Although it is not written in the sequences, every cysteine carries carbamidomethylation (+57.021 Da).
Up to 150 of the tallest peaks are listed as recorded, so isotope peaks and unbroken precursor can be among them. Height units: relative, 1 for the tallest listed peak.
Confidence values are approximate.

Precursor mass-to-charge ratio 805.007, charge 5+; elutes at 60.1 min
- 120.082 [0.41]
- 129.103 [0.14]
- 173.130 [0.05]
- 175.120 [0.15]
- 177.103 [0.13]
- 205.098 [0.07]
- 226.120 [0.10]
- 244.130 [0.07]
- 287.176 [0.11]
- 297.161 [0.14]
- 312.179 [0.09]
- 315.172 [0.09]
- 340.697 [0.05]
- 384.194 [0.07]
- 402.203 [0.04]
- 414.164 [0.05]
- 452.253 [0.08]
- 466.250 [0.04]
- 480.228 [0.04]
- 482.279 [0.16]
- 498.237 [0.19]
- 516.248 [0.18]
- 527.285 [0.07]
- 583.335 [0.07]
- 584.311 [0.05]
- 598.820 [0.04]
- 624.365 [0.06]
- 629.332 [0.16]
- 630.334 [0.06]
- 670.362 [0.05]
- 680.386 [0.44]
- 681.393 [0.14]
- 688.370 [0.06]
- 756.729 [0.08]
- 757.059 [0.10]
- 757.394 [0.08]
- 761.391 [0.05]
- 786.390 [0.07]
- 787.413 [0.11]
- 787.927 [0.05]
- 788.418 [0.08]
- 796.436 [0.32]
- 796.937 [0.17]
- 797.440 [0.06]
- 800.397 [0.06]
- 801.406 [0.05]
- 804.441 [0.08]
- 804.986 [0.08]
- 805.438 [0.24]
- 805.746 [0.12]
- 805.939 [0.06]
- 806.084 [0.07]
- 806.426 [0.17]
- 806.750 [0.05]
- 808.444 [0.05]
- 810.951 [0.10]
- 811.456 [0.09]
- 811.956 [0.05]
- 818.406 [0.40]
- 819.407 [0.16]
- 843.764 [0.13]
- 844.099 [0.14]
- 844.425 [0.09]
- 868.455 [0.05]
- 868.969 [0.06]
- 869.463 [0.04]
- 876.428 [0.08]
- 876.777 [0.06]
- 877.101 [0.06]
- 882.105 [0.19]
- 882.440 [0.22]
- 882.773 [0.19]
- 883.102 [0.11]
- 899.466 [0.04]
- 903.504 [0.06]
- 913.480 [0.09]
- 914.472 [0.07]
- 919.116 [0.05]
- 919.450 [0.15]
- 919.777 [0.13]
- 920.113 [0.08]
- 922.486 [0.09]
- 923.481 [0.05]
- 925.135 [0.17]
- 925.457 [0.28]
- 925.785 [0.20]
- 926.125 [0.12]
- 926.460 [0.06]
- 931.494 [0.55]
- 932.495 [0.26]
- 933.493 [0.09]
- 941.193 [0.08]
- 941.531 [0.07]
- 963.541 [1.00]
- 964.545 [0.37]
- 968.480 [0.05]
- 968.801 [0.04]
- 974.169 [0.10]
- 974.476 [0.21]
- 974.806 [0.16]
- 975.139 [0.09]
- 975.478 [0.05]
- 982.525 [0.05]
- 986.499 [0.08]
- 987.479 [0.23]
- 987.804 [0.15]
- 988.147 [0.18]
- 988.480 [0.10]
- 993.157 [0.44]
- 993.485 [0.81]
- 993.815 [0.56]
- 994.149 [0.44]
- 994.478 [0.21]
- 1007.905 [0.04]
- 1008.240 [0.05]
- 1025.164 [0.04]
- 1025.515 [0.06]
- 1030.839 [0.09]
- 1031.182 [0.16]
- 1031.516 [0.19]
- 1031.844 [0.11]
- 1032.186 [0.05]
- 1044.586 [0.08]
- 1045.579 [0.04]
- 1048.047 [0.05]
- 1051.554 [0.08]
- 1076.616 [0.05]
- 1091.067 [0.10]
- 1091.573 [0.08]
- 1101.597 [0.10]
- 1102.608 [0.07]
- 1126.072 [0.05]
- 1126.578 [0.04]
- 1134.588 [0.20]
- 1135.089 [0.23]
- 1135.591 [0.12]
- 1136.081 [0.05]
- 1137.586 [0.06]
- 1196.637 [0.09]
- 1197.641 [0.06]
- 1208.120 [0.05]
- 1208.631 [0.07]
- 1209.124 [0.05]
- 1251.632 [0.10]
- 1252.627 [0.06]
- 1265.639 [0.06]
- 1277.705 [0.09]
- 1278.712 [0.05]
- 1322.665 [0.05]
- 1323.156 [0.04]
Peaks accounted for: 175.120: y1+ | 312.179: y2+ | 482.279: y4+ | 583.335: y5+ | 680.386: y6+ | 340.697: y6++ | 808.444: y7+ | 922.486: y8+ | 1137.586: y10+ | 1251.632: y11+ | 810.951: y14++ | 868.455: y15++ | 1091.067: y19++ | 1134.588: y20++ | 756.729: y20+++ | 1208.120: y21++ | 843.764: y22+++ | 1322.665: y23++ | 882.105: y23+++ | 925.135: y24+++ | 993.157: y26+++ | 1030.839: y27+++ | 244.130: b2+ | 527.285: b5+ | 761.391: b7+ | 818.406: b8+ | 931.494: b9+ | 466.250: b9++ | 1044.586: b10+ | 1101.597: b11+ | 1126.072: y20-NH3++ | 226.120: b2-H2O+ | 800.397: b8-H2O+ | 913.480: b9-H2O+ | 914.472: b9-NH3+ | 177.103: int GF-CO | 205.098: int GF | 120.082: F immonium | 681.393: y6+ isotope | 757.059: y20+++ isotope | 757.394: y20+++ 2nd isotope | 801.406: b8-H2O+ isotope | 811.456: y14++ isotope | 811.956: y14++ 2nd isotope | 819.407: b8+ isotope | 844.099: y22+++ isotope | 882.440: y23+++ isotope | 882.773: y23+++ 2nd isotope | 883.102: y23+++ 3rd isotope | 923.481: y8+ isotope | 932.495: b9+ isotope | 933.493: b9+ 2nd isotope | 993.485: y26+++ isotope | 993.815: y26+++ 2nd isotope | 994.149: y26+++ 3rd isotope | 1031.182: y27+++ isotope | 1031.516: y27+++ 2nd isotope | 1031.844: y27+++ 3rd isotope | 1091.573: y19++ isotope | 1102.608: b11+ isotope | 1126.578: y20-NH3++ isotope | 1135.089: y20++ isotope | 1135.591: y20++ 2nd isotope | 1208.631: y21++ isotope | 1209.124: y21++ 2nd isotope | 1252.627: y11+ isotope | 1323.156: y23++ isotope
Peptide matches:
#1 DKPSVFSGLLGFEDNFSSMNLDKKINSQNQPTGIHR: 0.99
Mods: none | Theoretical neutral mass: 4019.9800 Da | Bonds covered: 24 of 35 | Protein: Inositol polyphosphate 5-phosphatase OCRL (OCRL, Q01968) | Neutral mass: 4019.999 Da | Order not shown by the fragments: D1-K2, P3-V5, F6-S7, S18-L21, K23-I25, S27-Q28, G33-I34

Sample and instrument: Biological source: Homo sapiens. The protease here was trypsin. Peptide fragmentation: HCD.